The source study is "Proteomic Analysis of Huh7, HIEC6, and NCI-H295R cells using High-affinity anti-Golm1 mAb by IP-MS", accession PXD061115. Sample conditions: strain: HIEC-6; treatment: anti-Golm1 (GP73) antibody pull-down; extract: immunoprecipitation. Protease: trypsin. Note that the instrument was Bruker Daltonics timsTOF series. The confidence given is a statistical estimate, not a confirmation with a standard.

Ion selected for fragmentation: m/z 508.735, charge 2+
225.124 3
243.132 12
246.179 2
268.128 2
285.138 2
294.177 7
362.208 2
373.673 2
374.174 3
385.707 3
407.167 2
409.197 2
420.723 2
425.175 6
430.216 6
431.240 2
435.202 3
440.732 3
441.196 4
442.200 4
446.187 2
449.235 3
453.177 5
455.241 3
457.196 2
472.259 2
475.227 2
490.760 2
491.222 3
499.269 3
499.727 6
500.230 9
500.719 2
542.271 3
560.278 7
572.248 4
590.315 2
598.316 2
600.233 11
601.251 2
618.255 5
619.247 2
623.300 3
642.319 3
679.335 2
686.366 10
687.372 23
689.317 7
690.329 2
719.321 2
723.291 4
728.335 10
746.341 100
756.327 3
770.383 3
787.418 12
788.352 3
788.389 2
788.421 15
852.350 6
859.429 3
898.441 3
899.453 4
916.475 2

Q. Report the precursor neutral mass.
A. 1015.455 Da, i.e. (m/z − 1.00728) × 2.

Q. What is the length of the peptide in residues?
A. 8 amino acid residues.

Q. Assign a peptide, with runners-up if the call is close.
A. (ac)-DLGEEHFK - probable, 85%

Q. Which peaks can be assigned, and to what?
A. 243.13: a2+, 294.18: y2+, 373.67: y6++, 430.22: y7++, 431.24: y3+, 457.20: b4+, 499.73: prec-H2O++, 500.23: prec-NH3++, 542.27: y4-H2O+, 560.28: y4+, 689.32: y5+, 723.29: b6+, 728.34: y6-H2O+, 746.34: y6+, 852.35: b7-H2O+, 859.43: y7+

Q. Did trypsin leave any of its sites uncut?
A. None.